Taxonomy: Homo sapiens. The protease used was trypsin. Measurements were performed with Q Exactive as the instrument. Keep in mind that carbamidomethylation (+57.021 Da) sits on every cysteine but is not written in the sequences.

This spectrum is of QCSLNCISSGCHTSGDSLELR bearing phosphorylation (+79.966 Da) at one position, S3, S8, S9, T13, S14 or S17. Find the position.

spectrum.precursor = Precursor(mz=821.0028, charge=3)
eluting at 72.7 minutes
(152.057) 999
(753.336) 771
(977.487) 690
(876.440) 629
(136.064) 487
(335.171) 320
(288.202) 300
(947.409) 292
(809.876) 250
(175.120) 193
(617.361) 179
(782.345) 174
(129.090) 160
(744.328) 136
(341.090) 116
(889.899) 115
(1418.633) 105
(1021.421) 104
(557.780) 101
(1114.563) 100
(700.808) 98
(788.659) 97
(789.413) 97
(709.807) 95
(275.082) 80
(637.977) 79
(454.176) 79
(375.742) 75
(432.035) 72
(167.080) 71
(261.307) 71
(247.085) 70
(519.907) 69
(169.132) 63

The signal assigned to y14++ at 753.336, y15++ at 809.876 and y16++ at 889.899 is compatible with S3 and not with S8. The modification must be on S3, not on S9, to fit y14++ at 753.336, y15++ at 809.876 and y16++ at 889.899. The evidence from y14++ at 753.336, y15++ at 809.876 and y9+ at 977.487 fits S3 and not T13. The modified site is S3, giving QCS(ph)LNCISSGCHTSGDSLELR.

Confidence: secure
Assigned peaks:
  753.336 y14++
  977.487 y9+
  876.440 y8+
  288.202 y2+
  809.876 y15++
  175.120 y1+
  617.361 y5+
  744.328 y14-H2O++
  889.899 y16++
  1418.633 y13+
  557.780 y10++
  1114.563 y10+
  700.808 y13-H2O++
  789.413 y7+
  709.807 y13++
  275.082 internal-NC
  247.085 internal-NC-CO